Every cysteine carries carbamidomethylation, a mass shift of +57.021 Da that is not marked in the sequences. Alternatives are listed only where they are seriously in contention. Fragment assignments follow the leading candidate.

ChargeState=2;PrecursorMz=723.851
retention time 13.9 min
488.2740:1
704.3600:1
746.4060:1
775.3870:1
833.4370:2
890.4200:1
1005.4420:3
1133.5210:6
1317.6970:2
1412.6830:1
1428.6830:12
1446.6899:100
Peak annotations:
- y4, 488.2740
- y6, 704.3600
- y7, 775.3870
- y8, 890.4200
- y9, 1005.4420
- y10, 1133.5210
- parent, 1446.6899
Top candidate: EALKDDATDAEIR, probability 0.90
PTMs: none; Elemental formula: C59H99N17O25; Theoretical neutral mass: 1445.6998 Da; Bond coverage: 6 of 12; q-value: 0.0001; From protein: Uncharacterized protein (PDIGIT_LOCUS3505, A0A9W4UA39); Position in protein: 329-341; Organism: Periconia digitata; Measured neutral mass: 1445.687 Da

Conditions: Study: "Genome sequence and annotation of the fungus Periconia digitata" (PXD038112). Material from Periconia digitata was analysed. The sample: strain: Y3 (CNCM I-4278); material: mycelium. Protease used: trypsin. The experiment used timsTOF Pro as its mass spectrometer.